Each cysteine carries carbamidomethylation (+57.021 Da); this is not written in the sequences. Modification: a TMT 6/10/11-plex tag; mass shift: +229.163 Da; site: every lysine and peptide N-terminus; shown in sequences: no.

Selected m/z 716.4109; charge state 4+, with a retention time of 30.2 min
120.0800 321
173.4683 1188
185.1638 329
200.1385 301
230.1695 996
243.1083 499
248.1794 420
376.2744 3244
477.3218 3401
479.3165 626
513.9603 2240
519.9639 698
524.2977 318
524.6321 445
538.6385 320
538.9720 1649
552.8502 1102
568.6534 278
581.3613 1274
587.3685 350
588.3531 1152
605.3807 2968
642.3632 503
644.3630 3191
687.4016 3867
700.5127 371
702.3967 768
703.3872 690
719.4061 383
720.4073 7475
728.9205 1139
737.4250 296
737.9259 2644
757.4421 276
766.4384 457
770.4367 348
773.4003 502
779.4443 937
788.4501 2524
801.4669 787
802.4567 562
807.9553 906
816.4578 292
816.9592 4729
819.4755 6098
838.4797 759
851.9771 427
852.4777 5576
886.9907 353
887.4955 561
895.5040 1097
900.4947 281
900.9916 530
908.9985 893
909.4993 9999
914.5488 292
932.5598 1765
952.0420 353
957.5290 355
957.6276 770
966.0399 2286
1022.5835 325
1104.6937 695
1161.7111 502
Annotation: y1+ at 376.2744; y2+ at 477.3218; y3+ at 605.3807; y4+ at 720.4073; y5+ at 819.4755; y6+ at 932.5598; b2+ at 700.5127; b4+ at 957.6276; b4++ at 479.3165; b5+ at 1104.6937; b5++ at 552.8502; b6+ at 1161.7111; b6++ at 581.3613; b8++ at 687.4016; b9++ at 737.9259; b10++ at 788.4501; b11++ at 816.9592; b12++ at 852.4777; b13++ at 909.4993; b14++ at 966.0399; b15++ at 1022.5835; y3-H2O+ at 587.3685; y3-NH3+ at 588.3531; y4-H2O+ at 702.3967; y4-NH3+ at 703.3872; y5-H2O+ at 801.4669; y5-NH3+ at 802.4567; y6-H2O+ at 914.5488; b9-H2O++ at 728.9205; b10-H2O++ at 779.4443; b11-H2O++ at 807.9553; b13-H2O++ at 900.4947; b13-NH3++ at 900.9916; b14-NH3++ at 957.5290; int GAN at 243.1083; Imm-F at 120.0800; whole tag at 230.1695
Top hit: KIWAFGPDTTGANLLVDQTK [very high, 99%]
PTMs: only the fixed ones
Molecular formula: C123[13C]12H215N28[15N]3O36
Monoisotopic mass: 2861.6260 Da
Precursor mass error: -4.0 ppm
Backbone bonds with an ion: 16 of 19
Source protein: Elongation factor 2 (CTHT_0033570, G0S5T7)
Location: 634-653
Precursor neutral mass: 2861.614 Da
Order not shown by the fragments: K1-I2, W3-A4, P7-D8

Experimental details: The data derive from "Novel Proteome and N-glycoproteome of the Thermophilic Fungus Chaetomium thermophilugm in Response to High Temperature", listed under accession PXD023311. Organism: Thermochaetoides thermophila. Digested with trypsin. The spectra come from Q Exactive Plus, and fragmentation was by HCD.